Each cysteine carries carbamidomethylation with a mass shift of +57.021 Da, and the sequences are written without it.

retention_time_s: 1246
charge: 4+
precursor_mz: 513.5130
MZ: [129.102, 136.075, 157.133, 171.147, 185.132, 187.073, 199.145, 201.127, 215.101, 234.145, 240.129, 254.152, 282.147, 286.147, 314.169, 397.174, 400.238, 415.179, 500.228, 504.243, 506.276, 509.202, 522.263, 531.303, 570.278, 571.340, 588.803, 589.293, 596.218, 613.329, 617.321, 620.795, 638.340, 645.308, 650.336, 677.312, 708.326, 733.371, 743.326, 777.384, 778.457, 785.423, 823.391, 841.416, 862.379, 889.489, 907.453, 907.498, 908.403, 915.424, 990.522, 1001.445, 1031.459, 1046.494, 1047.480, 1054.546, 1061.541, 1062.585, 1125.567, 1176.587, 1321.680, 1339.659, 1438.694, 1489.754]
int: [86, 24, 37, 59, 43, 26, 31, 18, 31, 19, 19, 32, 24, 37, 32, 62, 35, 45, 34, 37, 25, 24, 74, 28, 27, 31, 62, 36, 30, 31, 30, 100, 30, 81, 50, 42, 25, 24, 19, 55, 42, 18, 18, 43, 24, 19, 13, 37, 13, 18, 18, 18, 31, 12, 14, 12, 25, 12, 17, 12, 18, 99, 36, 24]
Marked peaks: [(129.102, "y1-H2O+"), (171.147, "a2+"), (199.145, "b2+"), (504.243, "y6-H2O+"), (522.263, "y6+"), (588.803, "y12-CH4SO++"), (613.329, "b6+"), (620.795, "y12++"), (650.336, "y7+"), (777.384, "y15++"), (778.457, "y8+"), (889.489, "y9-H2O+"), (907.498, "y9+"), (990.522, "y10-CH4SO+"), (1054.546, "y10+"), (1125.567, "y11+"), (1176.587, "y12-CH4SO+"), (1339.659, "y13+"), (1438.694, "y14+"), (1489.754, "y15-CH4SO+")]
Potential peptides:
1. VVEGIDVVDAM[Oxidation]EKKGSSSGK: 0.90
Mods: oxidation on M11; Formula: C85H147N23O33S; Calculated mass: 2050.0252 Da; Bonds covered: 11 of 19; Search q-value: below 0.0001; Observed mass: 2050.023 Da

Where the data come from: Organism(s): Cyprinus carpio. Experimental condition: material: skin mucus; treatment: Ichthyophthirius multifiliis exposure by cohabitation; time: 1 day post-exposure; group: exposed 1 day. Proteolysis: trypsin. The peptides were measured on TripleTOF 5600.